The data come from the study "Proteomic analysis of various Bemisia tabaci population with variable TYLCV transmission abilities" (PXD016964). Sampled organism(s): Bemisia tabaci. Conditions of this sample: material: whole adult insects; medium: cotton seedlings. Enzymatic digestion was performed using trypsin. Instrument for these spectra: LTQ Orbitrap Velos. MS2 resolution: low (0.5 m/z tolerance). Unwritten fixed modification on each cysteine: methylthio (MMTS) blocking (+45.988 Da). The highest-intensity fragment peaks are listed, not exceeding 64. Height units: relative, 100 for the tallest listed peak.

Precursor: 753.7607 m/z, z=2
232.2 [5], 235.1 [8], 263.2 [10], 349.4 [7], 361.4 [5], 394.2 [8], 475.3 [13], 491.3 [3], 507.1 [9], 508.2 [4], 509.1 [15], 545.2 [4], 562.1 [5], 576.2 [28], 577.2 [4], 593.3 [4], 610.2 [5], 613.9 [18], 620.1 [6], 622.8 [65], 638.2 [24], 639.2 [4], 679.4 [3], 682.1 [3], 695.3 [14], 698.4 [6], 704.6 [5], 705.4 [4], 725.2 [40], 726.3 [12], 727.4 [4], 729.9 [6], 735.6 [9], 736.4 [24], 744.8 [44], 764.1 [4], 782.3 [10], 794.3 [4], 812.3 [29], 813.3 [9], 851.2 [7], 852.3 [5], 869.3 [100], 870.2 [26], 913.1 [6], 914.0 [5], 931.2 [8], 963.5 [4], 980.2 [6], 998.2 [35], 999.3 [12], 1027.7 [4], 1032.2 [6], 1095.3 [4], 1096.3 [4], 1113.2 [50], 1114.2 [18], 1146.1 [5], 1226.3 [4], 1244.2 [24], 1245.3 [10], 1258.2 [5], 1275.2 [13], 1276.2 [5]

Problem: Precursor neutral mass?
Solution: 1505.507 Da, which is the difference m/z − 1.00728 multiplied by 2.

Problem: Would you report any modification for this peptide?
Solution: No, there is none to report.

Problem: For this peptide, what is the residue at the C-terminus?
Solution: Arginine (R)

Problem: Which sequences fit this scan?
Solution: CLMDEGSCTNEGR (99%)

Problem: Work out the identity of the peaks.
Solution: y2+ at 232.2, a2+ at 235.1, b2+ at 263.2, b3+ at 394.2, y4+ at 475.3, b4+ at 509.1, y5+ at 576.2, y5+ 13C at 577.2, a5+ at 610.2, y11-H2O++ at 613.9, b5-H2O+ at 620.1, y11++ at 622.8, b5+ at 638.2, b5+ 13C at 639.2, y12++ at 679.4, b6+ at 695.3, y6+ at 725.2, y6+ 13C at 726.3, p-H2O++ at 744.8, b7-H2O+ at 764.1, b7+ at 782.3, y7-H2O+ at 794.3, y7+ at 812.3, y7+ 13C at 813.3, y8-H2O+ at 851.2, y8+ at 869.3, y8+ 13C at 870.2, b8-H2O+ at 913.1, b8+ at 931.2, y9-H2O+ at 980.2, y9+ at 998.2, y9+ 13C at 999.3, b9+ at 1032.2, y10-H2O+ at 1095.3, y10+ at 1113.2, y10+ 13C at 1114.2, y11-H2O+ at 1226.3, y11+ at 1244.2, y11+ 13C at 1245.3, b11-NH3+ at 1258.2, b11+ at 1275.2, b11+ 13C at 1276.2

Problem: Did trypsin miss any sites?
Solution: Missed sites: 0.

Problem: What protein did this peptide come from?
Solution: Chemosensory protein (BEMITA_LOCUS13283, A0A9P0AKZ1), residues 51 to 63; it is shared, with other genes numbering 1.

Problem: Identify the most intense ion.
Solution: Peak at m/z 869.3, assigned y8+: the last 8 residues (GSCTNEGR), charge 1+.

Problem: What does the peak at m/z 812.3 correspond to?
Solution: m/z 812.3 is due to y7+, that is, the last 7 residues (SCTNEGR), charge 1+.